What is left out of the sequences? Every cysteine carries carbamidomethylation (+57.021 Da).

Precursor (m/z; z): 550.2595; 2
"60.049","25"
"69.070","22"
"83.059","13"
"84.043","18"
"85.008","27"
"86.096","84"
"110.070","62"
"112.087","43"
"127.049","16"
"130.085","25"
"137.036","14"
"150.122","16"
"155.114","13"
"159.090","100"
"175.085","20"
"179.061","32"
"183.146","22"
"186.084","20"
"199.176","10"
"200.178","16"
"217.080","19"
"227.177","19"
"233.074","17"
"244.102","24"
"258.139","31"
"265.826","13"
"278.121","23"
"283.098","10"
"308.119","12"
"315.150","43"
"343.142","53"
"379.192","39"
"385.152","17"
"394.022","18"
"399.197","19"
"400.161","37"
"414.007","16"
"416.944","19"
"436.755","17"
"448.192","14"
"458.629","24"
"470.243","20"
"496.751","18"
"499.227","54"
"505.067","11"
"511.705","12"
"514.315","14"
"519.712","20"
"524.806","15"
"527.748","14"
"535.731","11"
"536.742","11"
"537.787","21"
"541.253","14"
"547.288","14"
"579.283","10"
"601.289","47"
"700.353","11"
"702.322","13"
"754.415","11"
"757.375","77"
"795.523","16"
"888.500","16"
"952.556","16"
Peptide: (+27.99)-AGWGVMASHR (40%) / anything else (60%)
Peak labels: H immonium at 110.070 | R-17 immonium at 112.087 | W immonium at 159.090 | a3 at 315.150 | b3 at 343.142 | y7(2+) at 379.192 | b4 at 400.161 | y4 at 470.243 | b5 at 499.227 | precursor-18(2+) at 541.253 | y5 at 601.289 | y6 at 700.353 | y7 at 757.375

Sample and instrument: Taxon: Morus alba. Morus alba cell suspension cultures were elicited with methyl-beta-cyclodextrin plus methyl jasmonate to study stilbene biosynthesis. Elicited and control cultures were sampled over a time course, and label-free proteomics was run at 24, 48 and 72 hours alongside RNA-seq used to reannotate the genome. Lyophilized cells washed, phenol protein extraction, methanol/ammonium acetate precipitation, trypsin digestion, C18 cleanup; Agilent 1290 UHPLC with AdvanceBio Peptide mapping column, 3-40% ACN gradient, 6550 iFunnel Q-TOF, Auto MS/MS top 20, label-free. The sample: material: suspension culture cells; extract: total protein, phenol extraction, tryptic digest; time: 72 h. Digestion of the proteins employed trypsin. Spectra were acquired by CID fragmentation; the instrument was 6550 iFunnel Q-TOF LC/MS.